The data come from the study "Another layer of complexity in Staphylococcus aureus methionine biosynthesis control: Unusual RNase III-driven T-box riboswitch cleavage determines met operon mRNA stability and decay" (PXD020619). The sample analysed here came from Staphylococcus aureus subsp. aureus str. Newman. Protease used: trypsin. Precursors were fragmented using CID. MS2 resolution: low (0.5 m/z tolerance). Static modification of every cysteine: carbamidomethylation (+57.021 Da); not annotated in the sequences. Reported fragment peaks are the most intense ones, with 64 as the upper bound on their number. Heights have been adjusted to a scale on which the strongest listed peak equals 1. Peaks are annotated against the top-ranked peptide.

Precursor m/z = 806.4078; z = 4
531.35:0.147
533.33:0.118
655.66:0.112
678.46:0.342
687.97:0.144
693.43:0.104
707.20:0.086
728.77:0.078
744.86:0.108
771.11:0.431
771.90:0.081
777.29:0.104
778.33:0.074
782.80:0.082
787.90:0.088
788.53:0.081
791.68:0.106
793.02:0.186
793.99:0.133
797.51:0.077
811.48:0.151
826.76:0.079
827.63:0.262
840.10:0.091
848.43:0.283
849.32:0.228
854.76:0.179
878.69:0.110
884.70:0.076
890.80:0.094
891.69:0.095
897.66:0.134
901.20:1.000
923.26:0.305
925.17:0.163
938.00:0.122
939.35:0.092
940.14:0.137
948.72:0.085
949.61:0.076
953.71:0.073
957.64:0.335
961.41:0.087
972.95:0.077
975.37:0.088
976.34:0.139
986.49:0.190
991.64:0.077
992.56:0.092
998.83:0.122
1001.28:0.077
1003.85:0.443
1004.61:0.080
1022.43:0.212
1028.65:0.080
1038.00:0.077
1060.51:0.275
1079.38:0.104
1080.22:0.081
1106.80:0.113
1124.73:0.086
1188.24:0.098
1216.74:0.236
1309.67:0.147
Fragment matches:
* 531.35 = y4
* 533.33 = b5
* 678.46 = y5
* 687.97 = y12++
* 771.11 = y13++
* 791.68 = y6
* 827.63 = y14++
* 848.43 = y7
* 897.66 = y23+++
* 901.20 = y15++
* 925.17 = b16++
* 957.64 = y16++
* 1022.43 = y17++
* 1038.00 = b18++
* 1079.38 = y18++
* 1188.24 = b21++
* 1216.74 = b22++
* 1309.67 = b12
Best match: TFQGVTEDSTNEIFLR(+10.01)PETAQGIFVNYK(+8.01) - 99%
Formula: C132[13C]12H218N30[15N]6O47 | Bonds covered: 13 of 27 | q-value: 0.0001 | Protein's organism: Staphylococcus aureus | Order not shown by the fragments: T1-V5, T6-T10, P17-E18, T19-Q21, V25-K28